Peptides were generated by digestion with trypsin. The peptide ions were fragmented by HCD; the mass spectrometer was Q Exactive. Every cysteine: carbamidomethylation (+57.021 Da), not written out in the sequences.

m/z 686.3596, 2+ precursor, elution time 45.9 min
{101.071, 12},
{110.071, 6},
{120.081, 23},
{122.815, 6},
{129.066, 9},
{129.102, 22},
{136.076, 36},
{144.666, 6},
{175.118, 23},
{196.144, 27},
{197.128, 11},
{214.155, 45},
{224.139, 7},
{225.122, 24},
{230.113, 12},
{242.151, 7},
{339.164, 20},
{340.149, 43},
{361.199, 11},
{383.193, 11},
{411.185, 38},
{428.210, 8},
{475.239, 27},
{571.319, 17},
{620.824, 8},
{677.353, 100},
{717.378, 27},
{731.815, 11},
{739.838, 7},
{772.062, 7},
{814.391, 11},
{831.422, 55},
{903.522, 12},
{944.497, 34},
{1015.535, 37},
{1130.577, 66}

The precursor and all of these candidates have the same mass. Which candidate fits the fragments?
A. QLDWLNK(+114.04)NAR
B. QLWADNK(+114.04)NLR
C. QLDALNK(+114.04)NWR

Answer: C
Matching b and y ions: 4 for A, 4 for B and 10 for C.

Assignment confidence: 99%
Labelled peaks: 677.353 -> prec-H2O(2+) | 1130.577 -> y8 | 831.422 -> y5 | 214.155 -> a2 | 340.149 -> b3-NH3 | 411.185 -> b4-NH3 | 1015.535 -> y7 | 944.497 -> y6 | 475.239 -> y3 | 717.378 -> y4 | 225.122 -> b2-NH3 | 175.118 -> y1 | 339.164 -> b3-H2O | 101.071 -> a1 | 814.391 -> y5-NH3 | 361.199 -> y2 | 428.210 -> b4 | 224.139 -> b2-H2O | 242.151 -> b2